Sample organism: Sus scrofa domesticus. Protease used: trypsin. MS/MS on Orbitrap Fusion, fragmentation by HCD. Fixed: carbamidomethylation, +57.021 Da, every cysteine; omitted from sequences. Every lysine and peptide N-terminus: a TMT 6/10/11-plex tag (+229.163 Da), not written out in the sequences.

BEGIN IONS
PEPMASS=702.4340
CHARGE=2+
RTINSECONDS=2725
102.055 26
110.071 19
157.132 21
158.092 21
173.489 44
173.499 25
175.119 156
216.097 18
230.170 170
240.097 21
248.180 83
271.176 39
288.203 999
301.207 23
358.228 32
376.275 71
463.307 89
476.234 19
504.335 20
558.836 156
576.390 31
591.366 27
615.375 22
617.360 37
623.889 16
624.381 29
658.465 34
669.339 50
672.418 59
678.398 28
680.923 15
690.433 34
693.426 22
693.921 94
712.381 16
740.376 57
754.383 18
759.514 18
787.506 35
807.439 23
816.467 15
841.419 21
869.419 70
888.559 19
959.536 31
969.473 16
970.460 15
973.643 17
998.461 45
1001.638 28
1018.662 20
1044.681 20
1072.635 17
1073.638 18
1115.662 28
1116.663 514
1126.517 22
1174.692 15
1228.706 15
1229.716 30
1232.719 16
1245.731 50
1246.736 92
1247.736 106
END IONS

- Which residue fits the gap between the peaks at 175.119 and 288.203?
  Measured gap 113.084 versus residue mass 113.084: a match to leucine or isoleucine (L/I).

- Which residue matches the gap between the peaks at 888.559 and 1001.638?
  The difference is 113.079, which corresponds to leucine or isoleucine (L/I), residue mass 113.084.

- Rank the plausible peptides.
  AKETLDLR
Confidence: secure, 99%

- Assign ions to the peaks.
  175.119 [y(1)]; 288.203 [y(2)]; 617.360 [y(5)]; 301.207 [b(1)]; 658.465 [b(2)]; 787.506 [b(3)]; 888.559 [b(4)]; 1001.638 [b(5)]; 1116.663 [b(6)]; 558.836 [b(6)++]; 615.375 [b(7)++]; 158.092 [y(1)-NH3]; 271.176 [y(2)-NH3]; 759.514 [a(3)]; 973.643 [a(5)]; 693.426 [prec-H2O++]; 693.921 [prec-NH3++]; 102.055 [imm E]; 230.170 [tag ion]

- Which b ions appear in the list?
  b1, b2, b3, b4, b5, b6 and b7.

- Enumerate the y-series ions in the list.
  y1, y2 and y5.

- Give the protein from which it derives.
  Troponin I, cardiac muscle (TNNI3, A0A8D1N9E9), residues 226 to 233 (other genes whose proteins hold it: 6).